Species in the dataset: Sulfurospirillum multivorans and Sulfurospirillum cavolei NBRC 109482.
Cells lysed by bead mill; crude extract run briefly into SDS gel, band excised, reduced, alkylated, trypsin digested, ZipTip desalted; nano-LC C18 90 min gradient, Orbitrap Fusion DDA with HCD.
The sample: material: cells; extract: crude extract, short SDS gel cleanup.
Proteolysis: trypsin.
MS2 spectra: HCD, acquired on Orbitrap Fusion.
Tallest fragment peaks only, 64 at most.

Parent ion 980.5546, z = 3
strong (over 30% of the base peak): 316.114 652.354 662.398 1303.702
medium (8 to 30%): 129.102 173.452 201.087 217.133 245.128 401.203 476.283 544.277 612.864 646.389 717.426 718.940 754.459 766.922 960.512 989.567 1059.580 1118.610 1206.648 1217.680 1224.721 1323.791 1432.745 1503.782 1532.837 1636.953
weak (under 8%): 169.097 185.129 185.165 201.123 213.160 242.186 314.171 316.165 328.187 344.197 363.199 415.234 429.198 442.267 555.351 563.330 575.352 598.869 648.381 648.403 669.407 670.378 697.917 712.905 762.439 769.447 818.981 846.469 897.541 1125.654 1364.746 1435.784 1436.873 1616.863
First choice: IKEALDKVDLVVIAEPFVNEAAVLTSR (99%)
PTMs: none; Bonds covered: 20 of 26; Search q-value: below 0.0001
Fragment ions: 363.199 = y3 +TSR | 476.283 = y4 +L | 575.352 = y5 +V | 646.389 = y6 +A | 717.426 = y7 +A | 846.469 = y8 +E | 960.512 = y9 +N | 1059.580 = y10 +V | 1206.648 = y11 +F | 1303.702 = y12 +P | 652.354 = y12++ | 1432.745 = y13 +E | 1503.782 = y14 +A | 1616.863 = y15 +I | 242.186 = b2 +IK | 442.267 = b4 +EA | 555.351 = b5 +L | 670.378 = b6 +D | 897.541 = b8 +KV | 1125.654 = b10 +DL | 563.330 = b10++ | 1224.721 = b11 +V | 612.864 = b11++ | 1323.791 = b12 +V | 662.398 = b12++ | 1436.873 = b13 +I | 718.940 = b13++ | 754.459 = b14++ +A | 1636.953 = b15 +E | 818.981 = b15++ | 185.129 = int. AL | 185.165 = int. LV-CO | 213.160 = int. LV | 217.133 = int. PF-CO | 245.128 = int. PF | 314.171 = int. EAL | 328.187 = int. VDL | 344.197 = int. PFV
Apparently also in the isolation window: AEDIPAFVEPYLELVQK, 2+, precursor 981.02. Ions: 201.087 = b2 | 316.114 = b3 | 429.198 = b4 | 989.567 = y8 | 1118.610 = y9 | 1217.680 = y10 | 1364.746 = y11 | 1435.784 = y12 | 1532.837 = y13